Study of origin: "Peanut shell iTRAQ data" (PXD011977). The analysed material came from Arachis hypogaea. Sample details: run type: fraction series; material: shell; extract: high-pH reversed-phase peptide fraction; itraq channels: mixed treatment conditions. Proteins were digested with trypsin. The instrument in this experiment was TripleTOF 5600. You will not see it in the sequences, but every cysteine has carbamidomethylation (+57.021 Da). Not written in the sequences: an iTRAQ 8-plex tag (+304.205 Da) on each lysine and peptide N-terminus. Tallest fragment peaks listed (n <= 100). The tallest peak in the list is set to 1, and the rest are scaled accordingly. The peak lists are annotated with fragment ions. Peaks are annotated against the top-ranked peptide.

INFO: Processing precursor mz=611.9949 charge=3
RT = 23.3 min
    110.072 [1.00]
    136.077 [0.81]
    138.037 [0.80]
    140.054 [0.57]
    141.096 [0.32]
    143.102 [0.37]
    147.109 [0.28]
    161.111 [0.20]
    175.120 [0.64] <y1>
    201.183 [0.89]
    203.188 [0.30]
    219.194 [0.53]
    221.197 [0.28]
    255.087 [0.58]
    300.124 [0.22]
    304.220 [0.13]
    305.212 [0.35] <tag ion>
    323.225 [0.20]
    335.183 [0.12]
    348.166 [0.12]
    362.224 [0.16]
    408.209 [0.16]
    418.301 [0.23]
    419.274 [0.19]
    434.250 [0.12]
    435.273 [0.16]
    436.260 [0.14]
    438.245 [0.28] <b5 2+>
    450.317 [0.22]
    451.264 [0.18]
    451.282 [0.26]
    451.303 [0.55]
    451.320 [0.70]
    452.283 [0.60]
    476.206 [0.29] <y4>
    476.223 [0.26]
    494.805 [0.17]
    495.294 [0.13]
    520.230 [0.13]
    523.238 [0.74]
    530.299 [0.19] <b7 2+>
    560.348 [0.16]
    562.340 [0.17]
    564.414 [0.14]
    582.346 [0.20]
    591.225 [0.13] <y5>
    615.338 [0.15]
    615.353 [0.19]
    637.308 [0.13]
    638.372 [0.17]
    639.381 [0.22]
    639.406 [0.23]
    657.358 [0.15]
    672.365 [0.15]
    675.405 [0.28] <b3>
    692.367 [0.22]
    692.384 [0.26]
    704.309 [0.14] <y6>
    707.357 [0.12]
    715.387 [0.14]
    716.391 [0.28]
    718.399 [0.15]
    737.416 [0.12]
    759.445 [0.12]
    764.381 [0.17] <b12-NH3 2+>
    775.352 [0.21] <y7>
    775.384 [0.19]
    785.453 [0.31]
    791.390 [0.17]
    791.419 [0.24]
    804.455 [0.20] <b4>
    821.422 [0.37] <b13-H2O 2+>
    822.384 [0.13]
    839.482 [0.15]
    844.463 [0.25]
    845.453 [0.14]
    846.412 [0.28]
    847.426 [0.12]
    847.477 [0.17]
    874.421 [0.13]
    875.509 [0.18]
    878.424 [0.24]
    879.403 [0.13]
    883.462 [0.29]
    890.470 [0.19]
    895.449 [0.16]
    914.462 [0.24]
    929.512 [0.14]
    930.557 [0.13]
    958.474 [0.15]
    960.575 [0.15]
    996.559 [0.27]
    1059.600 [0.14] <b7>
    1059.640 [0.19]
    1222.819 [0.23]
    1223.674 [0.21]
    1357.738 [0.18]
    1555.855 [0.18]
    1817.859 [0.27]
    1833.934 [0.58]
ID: RVDEALAALDEGDR
Match probability: 90%
Calculated mass: 1832.9535 Da
Mass error: +5.1 ppm
Share of listed intensity explained: 13%
Cleavages seen: 8 of 13
Measured neutral mass: 1832.963 Da
Order not shown by the fragments: R1-D3, L6-A7, E11-D13